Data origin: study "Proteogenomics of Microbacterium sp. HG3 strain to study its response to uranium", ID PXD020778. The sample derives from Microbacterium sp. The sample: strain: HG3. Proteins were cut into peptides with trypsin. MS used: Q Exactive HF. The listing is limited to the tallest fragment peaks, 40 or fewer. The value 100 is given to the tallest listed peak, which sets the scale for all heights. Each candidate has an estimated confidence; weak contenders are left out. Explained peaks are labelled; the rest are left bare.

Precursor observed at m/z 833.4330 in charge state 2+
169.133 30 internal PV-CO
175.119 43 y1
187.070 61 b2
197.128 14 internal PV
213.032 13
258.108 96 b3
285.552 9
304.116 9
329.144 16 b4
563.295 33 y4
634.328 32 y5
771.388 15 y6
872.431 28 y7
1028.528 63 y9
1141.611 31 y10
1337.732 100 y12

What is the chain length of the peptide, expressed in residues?
16 residues long.

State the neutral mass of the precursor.
With 1.00728 as the proton mass, (m/z − 1.00728) × 2 = 1664.851 Da.

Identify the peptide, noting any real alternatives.
DAAAPVLGVTHAPYQR [90%]